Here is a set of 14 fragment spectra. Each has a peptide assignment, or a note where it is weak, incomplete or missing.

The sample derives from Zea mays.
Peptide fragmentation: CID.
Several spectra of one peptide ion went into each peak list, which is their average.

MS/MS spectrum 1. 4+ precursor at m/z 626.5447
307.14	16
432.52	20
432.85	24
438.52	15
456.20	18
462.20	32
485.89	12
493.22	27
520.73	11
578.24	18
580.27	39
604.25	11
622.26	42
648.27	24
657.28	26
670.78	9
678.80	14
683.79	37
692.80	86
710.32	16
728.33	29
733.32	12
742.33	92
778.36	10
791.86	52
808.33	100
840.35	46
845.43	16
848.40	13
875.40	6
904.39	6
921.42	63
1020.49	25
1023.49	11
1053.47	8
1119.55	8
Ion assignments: 307.14 is y2 +C(+57.02)K | 493.22 is y3 +W | 622.26 is y4 +E | 808.33 is y5 +W | 921.42 is y6 +L | 1020.49 is y7 +V | 1119.55 is y8 +V | 520.73 is b10^2 | 578.24 is b11^2 +D | 657.28 is b13^2 +GT | 438.52 is b13^3 | 692.80 is b14^2 +A | 462.20 is b14^3 | 742.33 is b15^2 +V | 791.86 is b16^2 +V | 848.40 is b17^2 +L | 604.25 is y4-H2O | 904.39 is y6-NH3 | 648.27 is b13-H2O^2 | 683.79 is b14-H2O^2 | 733.32 is b15-H2O^2
ID: HGDKDHGGVHDGTAVVLWEWC(+57.02)K [0.90]

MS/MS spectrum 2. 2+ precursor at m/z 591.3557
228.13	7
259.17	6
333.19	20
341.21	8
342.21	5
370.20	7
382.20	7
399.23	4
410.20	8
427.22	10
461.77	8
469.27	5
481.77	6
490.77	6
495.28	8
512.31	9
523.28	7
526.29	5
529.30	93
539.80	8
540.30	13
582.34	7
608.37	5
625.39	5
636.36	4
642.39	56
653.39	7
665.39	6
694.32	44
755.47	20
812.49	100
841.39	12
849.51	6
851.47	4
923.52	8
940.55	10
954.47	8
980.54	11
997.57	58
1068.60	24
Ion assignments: 333.19 is y2 +WK | 529.30 is y4 +PV | 642.39 is y5 +L | 755.47 is y6 +I | 812.49 is y7 +G | 940.55 is y8 +Q | 997.57 is y9 +G | 1068.60 is y10 +A | 370.20 is b4 | 427.22 is b5 +G | 540.30 is b6 +I | 653.39 is b7 +L | 849.51 is b9 +PV | 923.52 is y8-NH3 | 980.54 is y9-NH3 | 490.77 is y9-NH3^2 | 526.29 is y10-NH3^2 | 410.20 is b5-NH3 | 523.28 is b6-NH3 | 636.36 is b7-NH3 | 342.21 is a4 | 399.23 is a5 | 512.31 is a6 | 625.39 is a7 | 582.34 is precursor-H2O^2
ID: LAGQGILPVWK [0.99]

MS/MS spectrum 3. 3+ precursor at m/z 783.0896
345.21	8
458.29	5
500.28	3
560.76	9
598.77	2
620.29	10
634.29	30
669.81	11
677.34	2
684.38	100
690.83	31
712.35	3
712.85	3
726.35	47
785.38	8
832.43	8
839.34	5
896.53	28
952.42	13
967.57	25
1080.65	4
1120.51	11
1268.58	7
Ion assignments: 345.21 is y3 +PTK | 458.29 is y4 +L | 684.38 is y6 +PE | 896.53 is y8 +LV | 967.57 is y9 +A | 1080.65 is y10 +L | 839.34 is b8 | 952.42 is b9 +I | 1120.51 is b11 +PA | 560.76 is b11^2 | 634.29 is b12^2 +F | 690.83 is b13^2 +L | 726.35 is b14^2 +A | 832.43 is b16^2 +LV | 500.28 is int(PAFLA)
ID: LASDEAHDIPAFLALVPELPTK [0.90]

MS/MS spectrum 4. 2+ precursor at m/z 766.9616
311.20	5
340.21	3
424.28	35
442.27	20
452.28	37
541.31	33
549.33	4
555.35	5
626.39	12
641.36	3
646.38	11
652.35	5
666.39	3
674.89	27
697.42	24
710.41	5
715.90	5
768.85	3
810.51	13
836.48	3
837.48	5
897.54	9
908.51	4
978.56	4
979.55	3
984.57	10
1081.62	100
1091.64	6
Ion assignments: 442.27 is y4 | 555.35 is y5 +L | 626.39 is y6 +A | 697.42 is y7 +A | 810.51 is y8 +L | 897.54 is y9 +S | 984.57 is y10 +S | 1081.62 is y11 +P | 541.31 is y11^2 | 646.38 is y13^2 +PI | 674.89 is y14^2 +G | 710.41 is y15^2 +A | 452.28 is b5 | 549.33 is b6 +P | 836.48 is b9 +SSL | 978.56 is b11 +AA | 1091.64 is b12 +L | 424.28 is a5 | 979.55 is b11+i
ID: LAGPIPSSLAALPGLR [0.99]

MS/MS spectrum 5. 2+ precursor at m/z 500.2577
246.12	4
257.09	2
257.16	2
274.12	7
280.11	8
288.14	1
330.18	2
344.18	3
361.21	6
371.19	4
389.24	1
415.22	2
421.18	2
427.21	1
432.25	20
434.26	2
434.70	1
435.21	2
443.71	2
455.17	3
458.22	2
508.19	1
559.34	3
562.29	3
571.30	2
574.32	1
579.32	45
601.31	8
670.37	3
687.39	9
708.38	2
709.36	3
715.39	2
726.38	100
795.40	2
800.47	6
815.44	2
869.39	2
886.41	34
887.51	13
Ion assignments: 361.21 is y3 +SVR | 432.25 is y4 +A | 579.32 is y5 +F | 726.38 is y6 +F | 886.41 is y7 +C(+57.02) | 443.71 is y7^2 | 274.12 is b2 +LC(+57.02) | 421.18 is b3 +F | 257.16 is y2-NH3 | 344.18 is y3-NH3 | 415.22 is y4-NH3 | 562.29 is y5-NH3 | 708.38 is y6-H2O | 709.36 is y6-NH3 | 869.39 is y7-NH3 | 434.70 is y7-H2O^2 | 246.12 is a2 | 455.17 is int(C(+57.02)FF)
ID: LC(+57.02)FFASVR [0.99]

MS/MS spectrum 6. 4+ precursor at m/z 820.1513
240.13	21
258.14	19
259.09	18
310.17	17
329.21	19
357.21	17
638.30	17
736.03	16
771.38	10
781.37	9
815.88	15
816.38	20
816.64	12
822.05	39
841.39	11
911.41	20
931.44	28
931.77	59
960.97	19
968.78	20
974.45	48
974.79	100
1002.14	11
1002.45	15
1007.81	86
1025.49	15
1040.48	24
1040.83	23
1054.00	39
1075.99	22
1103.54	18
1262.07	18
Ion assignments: 310.17 is y2 +YK | 638.30 is y5 +NVD | 911.41 is y7 +C(+57.02)I | 1002.45 is y16^2 | 1075.99 is y17^2 +F | 931.44 is y23^3 | 974.45 is y24^3 +E | 258.14 is b3 +GTV | 357.21 is b4 +V | 240.13 is b3-H2O | 1054.00 is b19-H2O^2 | 329.21 is a4 | 815.88 is precursor-NH3^4 | 931.77 is y23^3+i | 974.79 is y24^3+i
ID: GTVVEGTIEQLFEGHHINYIEC(+57.02)INVDYK [0.90]

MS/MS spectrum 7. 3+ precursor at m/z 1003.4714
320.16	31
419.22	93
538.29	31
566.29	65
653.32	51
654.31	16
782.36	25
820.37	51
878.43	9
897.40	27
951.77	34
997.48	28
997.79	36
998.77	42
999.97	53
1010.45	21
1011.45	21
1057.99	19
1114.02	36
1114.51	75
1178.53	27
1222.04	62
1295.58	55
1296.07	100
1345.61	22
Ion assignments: 878.43 is y7 | 820.37 is y14^2 | 999.97 is y17^2 +PYV | 1114.02 is y19^2 +NN | 1178.53 is y20^2 +E | 1222.04 is y21^2 +S | 1295.58 is y22^2 +F | 320.16 is b3 +GVY | 419.22 is b4 +V | 566.29 is b5 +F | 653.32 is b6 +S | 782.36 is b7 +E | 1010.45 is b9 +NN | 538.29 is a5 | 997.79 is precursor-NH3^3 | 654.31 is b6+i | 1011.45 is b9+i | 1114.51 is y19^2+i | 1296.07 is y22^2+i
ID: GVYVFSENNPYVGHPNPMQEGQELFR [0.90]

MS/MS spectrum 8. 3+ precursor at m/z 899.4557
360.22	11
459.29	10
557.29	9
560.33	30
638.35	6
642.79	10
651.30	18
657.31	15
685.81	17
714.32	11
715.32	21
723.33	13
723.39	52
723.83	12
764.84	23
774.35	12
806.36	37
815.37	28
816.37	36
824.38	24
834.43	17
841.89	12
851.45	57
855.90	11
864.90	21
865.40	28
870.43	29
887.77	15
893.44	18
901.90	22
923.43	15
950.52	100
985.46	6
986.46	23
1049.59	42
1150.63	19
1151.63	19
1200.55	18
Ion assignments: 360.22 is y3 +NVK | 459.29 is y4 +V | 560.33 is y5 +T | 723.39 is y6 +Y | 851.45 is y7 +Q | 950.52 is y8 +V | 1049.59 is y9 +V | 1150.63 is y10 +T | 870.43 is b8 | 985.46 is b9 +D | 1200.55 is b12 +SGA | 651.30 is b13^2 +T | 723.33 is b15^2 +SG | 824.38 is b17^2 +TT | 923.43 is b19^2 +VV | 834.43 is y7-NH3 | 642.79 is b13-NH3^2 | 685.81 is b14-H2O^2 | 714.32 is b15-H2O^2 | 764.84 is b16-H2O^2 | 815.37 is b17-H2O^2 | 864.90 is b18-H2O^2 | 865.40 is b18-NH3^2 | 893.44 is precursor-H2O^3 | 723.83 is b15^2+i | 1151.63 is y10+i
ID: GYVQAHTIDSGATSGTTVVQYTVNVK [0.99]

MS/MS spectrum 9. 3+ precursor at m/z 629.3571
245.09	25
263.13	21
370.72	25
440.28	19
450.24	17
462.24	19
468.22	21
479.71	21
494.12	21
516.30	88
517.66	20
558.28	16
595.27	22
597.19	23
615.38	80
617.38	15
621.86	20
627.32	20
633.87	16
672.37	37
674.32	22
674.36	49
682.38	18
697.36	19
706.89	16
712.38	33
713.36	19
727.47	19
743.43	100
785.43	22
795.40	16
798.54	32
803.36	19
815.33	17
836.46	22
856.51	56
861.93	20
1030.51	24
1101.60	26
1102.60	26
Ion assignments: 516.30 is y4 | 615.38 is y5 +V | 743.43 is y6 +Q | 856.51 is y7 +L | 1101.60 is y9 +NM | 672.37 is b6 | 785.43 is b7 +I | 1030.51 is b9 +NM | 558.28 is b5-NH3 | 697.36 is int(PINMLQ) | 1102.60 is y9+i
ID: LAYLNPINMLQVEVLR [0.90]

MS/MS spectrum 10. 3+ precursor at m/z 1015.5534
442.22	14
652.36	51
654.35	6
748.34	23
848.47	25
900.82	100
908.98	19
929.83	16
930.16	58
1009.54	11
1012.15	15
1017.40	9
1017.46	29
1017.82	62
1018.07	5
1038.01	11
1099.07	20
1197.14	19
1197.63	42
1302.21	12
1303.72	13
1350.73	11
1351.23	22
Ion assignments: 1099.07 is y20^2 | 1197.14 is y22^2 +PV | 1302.21 is y24^2 +PL | 1350.73 is y25^2 +P | 929.83 is y26^3 +S | 442.22 is b5 | 652.36 is b7 +PL | 848.47 is b9 +PV | 1009.54 is precursor-H2O^3 | 1197.63 is y22^2+i | 1351.23 is y25^2+i
ID: GTVSPPLPVPGNIPRPPYVGTEYVPEIAK [0.60]

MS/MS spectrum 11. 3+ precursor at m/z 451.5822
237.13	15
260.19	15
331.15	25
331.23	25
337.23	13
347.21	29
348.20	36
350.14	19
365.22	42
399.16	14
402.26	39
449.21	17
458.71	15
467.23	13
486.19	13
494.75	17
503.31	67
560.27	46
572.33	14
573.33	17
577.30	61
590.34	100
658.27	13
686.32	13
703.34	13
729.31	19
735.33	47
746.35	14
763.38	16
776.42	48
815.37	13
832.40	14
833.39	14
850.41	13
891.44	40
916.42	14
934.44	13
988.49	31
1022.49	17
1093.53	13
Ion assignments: 260.19 is y2 +IK | 331.23 is y3 +A | 402.26 is y4 +A | 503.31 is y5 +T | 590.34 is y6 +S | 776.42 is y7 +W | 891.44 is y8 +D | 988.49 is y9 +P | 494.75 is y9^2 | 365.22 is b3 +KVH | 577.30 is b5 +PD | 763.38 is b6 +W | 850.41 is b7 +S | 1022.49 is b9 +TA | 1093.53 is b10 +A | 572.33 is y6-H2O | 347.21 is b3-H2O | 348.20 is b3-NH3 | 560.27 is b5-NH3 | 746.35 is b6-NH3 | 832.40 is b7-H2O | 467.23 is b8-H2O^2 | 337.23 is a3 | 237.13 is int(VH) | 331.15 is int(STAA) | 350.14 is int(HPD) | 399.16 is int(PDW) | 449.21 is int(VHPD) | 486.19 is int(PDWS) | 658.27 is int(PDWSTA) | 833.39 is b7-H2O+i
ID: KVHPDWSTAAIK [0.99]

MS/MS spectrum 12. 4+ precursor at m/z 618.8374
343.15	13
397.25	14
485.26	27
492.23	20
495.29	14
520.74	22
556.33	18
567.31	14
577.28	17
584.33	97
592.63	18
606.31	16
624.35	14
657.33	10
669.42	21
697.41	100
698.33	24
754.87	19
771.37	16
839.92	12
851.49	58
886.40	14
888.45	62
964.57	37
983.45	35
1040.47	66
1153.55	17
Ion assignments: 397.25 is y3 +HLK | 657.33 is y5 +ME | 771.37 is y6 +N | 886.40 is y7 +D | 983.45 is y8 +P | 492.23 is y8^2 | 1040.47 is y9 +G | 520.74 is y9^2 | 1153.55 is y10 +L | 577.28 is y10^2 | 698.33 is y12^2 +NQ | 754.87 is y13^2 +I | 839.92 is y15^2 +GI | 888.45 is y16^2 +P | 592.63 is y16^3 | 485.26 is b4 | 584.33 is b5 +V | 697.41 is b6 +L | 851.49 is b8 +PG | 964.57 is b9 +I | 567.31 is b5-NH3 | 556.33 is a5 | 669.42 is a6 | 343.15 is int(QDV) | 495.29 is int(PGIIN)
ID: KLQDVLPGIINQLGPDNMEHLK [0.99]

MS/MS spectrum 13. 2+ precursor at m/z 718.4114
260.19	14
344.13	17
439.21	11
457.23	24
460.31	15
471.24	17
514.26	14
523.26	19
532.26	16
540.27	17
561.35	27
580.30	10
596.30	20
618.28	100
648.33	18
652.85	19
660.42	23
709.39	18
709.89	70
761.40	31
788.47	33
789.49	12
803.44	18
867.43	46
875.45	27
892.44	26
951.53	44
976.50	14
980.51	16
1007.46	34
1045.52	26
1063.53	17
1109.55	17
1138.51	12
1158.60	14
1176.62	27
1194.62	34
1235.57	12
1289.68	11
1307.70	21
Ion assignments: 260.19 is y2 +LK | 460.31 is y4 +SI | 561.35 is y5 +T | 660.42 is y6 +V | 788.47 is y7 +Q | 951.53 is y8 +Y | 1194.62 is y10 +NE | 1307.70 is y11 +L | 648.33 is b5 | 875.45 is b7 +QV | 976.50 is b8 +T | 1063.53 is b9 +S | 532.26 is b9^2 | 1176.62 is b10 +I | 1289.68 is b11 +L | 1045.52 is b9-H2O | 523.26 is b9-H2O^2 | 1158.60 is b10-H2O | 580.30 is b10-NH3^2 | 709.39 is precursor-H2O^2 | 709.89 is precursor-NH3^2 | 789.49 is y7+i
ID: KLNEYQVTSILK [0.99]

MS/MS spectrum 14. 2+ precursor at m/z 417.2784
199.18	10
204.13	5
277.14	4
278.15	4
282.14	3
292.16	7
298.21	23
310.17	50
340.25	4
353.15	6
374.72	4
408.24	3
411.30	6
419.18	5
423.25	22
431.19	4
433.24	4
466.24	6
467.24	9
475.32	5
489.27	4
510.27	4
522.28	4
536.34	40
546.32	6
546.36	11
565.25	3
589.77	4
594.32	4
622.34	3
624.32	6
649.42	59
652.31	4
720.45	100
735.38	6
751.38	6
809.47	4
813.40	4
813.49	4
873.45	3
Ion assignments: 310.17 is y2 +YK | 423.25 is y3 +I | 536.34 is y4 +L | 649.42 is y5 +L | 720.45 is y6 +A | 298.21 is b3 +LAL | 292.16 is y2-H2O | 340.25 is int(LLI)
ID: LALLIYK [0.99]